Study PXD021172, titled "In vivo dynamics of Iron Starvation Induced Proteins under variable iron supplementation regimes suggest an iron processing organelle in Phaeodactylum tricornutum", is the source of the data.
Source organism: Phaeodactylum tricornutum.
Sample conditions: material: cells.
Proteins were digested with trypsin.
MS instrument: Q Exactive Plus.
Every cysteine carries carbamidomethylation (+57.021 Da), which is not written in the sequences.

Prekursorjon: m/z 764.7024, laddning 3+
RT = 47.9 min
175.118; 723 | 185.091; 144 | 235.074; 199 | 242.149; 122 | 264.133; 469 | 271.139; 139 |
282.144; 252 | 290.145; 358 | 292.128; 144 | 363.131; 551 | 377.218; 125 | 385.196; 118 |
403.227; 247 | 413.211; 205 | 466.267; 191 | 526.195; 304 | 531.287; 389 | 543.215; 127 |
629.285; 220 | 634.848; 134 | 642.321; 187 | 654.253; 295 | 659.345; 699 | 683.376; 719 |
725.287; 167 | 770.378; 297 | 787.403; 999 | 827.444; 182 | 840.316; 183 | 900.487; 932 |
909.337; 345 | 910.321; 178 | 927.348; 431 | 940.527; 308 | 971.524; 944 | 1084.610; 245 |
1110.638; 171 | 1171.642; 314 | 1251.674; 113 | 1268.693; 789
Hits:
* M[Oxidation]SQYQADSPPSLALQQQIDR: 99%
Modifications: oxidation on M1 | Monoisotopic mass: 2291.0852 Da | Mass error: +0.1 ppm | Bonds covered: 18 of 19
Matched peaks: 787.403 is y6 | 971.524 is y8 | 900.487 is y7 | 1268.693 is y11 | 175.118 is y1 | 683.376 is y12++ | 659.345 is y5 | 363.131 is b3 | 264.133 is internal QY-CO | 927.348 is b8 | 531.287 is y4 | 290.145 is y2 | 909.337 is b8-H2O | 1171.642 is y10 | 526.195 is b4 | 770.378 is y6-NH3 | 654.253 is b5 | 282.144 is internal SPP | 403.227 is y3 | 1084.610 is y9 | 235.074 is b2 | 466.267 is internal PPSLA | 642.321 is y5-NH3 | 840.316 is b7 | 910.321 is b8-NH3 | 725.287 is b6 | 185.091 is internal SP | 292.128 is internal QY | 634.848 is y11++ | 242.149 is internal LQ | 385.196 is y6-H2O++ | 1251.674 is y11-NH3
Further peaks fit a co-eluting peptide: AAQM[Oxidation]GILALMVHEK, 2+, precursor 764.41. Ions: 271.139 is b3 | 413.211 is y3 | 827.444 is y7 | 940.527 is y8 | 1110.638 is y10